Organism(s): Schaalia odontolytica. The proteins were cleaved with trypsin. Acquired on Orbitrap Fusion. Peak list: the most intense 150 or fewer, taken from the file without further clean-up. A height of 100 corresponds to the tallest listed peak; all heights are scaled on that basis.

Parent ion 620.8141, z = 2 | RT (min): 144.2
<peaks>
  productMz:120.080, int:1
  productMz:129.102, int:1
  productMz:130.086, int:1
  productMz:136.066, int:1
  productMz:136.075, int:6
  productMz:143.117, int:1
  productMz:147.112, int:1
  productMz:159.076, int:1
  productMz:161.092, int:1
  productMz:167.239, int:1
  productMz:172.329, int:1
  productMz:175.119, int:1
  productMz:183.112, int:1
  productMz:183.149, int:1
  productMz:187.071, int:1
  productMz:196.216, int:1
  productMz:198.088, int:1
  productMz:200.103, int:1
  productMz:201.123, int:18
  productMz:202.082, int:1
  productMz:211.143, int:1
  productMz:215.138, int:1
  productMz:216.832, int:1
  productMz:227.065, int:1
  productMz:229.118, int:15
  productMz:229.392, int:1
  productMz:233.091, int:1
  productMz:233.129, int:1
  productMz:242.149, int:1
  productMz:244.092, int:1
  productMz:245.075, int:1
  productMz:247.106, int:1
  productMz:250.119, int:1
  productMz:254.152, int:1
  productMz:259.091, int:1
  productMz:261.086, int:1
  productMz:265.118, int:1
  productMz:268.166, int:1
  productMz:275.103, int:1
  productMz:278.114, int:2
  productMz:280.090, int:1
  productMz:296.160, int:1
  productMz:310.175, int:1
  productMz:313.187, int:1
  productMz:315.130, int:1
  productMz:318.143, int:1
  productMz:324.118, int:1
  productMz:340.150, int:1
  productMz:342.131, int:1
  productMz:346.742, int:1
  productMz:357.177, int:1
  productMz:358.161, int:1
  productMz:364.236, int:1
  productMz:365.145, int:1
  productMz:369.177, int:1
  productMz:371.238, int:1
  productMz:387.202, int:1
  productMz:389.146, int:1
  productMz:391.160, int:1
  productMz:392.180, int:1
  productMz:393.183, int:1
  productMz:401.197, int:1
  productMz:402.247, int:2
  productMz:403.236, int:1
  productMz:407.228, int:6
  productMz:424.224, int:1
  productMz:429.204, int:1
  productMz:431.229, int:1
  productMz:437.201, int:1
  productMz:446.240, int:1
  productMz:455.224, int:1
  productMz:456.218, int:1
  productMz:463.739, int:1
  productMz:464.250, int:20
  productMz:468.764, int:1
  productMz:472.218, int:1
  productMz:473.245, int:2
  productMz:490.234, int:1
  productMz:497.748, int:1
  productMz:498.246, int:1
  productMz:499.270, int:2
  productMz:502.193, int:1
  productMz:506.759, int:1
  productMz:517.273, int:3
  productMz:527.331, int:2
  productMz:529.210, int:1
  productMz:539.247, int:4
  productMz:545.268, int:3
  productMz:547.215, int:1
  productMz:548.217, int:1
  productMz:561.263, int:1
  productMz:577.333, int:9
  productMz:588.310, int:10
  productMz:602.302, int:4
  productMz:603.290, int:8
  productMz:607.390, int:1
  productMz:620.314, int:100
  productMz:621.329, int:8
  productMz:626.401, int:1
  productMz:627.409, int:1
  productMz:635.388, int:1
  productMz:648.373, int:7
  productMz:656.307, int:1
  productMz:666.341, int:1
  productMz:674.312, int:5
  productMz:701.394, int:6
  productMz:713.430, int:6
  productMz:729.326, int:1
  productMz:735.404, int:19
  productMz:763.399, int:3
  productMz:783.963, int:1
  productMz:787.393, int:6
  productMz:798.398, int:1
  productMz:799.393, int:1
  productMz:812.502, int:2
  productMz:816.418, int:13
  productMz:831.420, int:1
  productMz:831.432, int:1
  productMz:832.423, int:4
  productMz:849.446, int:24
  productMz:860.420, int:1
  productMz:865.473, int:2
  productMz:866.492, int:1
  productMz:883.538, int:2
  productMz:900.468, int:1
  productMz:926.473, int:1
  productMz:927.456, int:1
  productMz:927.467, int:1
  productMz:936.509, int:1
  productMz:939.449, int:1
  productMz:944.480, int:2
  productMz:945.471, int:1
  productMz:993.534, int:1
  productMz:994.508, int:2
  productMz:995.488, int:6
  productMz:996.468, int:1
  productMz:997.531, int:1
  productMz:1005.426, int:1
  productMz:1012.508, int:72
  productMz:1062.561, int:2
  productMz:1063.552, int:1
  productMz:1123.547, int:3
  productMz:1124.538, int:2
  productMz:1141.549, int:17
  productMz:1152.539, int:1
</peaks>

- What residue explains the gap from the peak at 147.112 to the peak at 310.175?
  The step is 163.063; tyrosine (Y) has residue mass 163.063 and matches it.

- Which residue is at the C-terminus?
  Lysine (K)

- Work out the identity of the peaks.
  129.10 y1-18, 130.09 y1-17, 136.08 imm(Y), 147.11 y1, 159.08 internal SA, 201.12 a2, 202.08 internal NS, 229.12 b2, 242.15 internal ALG, 250.12 internal YN-28, 268.17 internal LGP, 278.11 internal YN, 310.18 y2, 318.14 internal GPY, 365.15 internal YNS, 392.18 b3, 393.18 b3 isotope, 407.23 y3, 431.23 internal LGPY, 446.24 y4-18, 464.25 y4, 497.75 y9-18^2, 498.25 y9-17^2, 506.76 y9^2, 577.33 y5, 648.37 y6, 735.40 y7, 831.43 y8-18, 832.42 y8-17, 849.45 y8, 995.49 y9-17, 1012.51 y9, 1123.55 y10-18, 1141.55 y10

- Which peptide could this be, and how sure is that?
  VEYNSALGPYK
Confidence: 0.99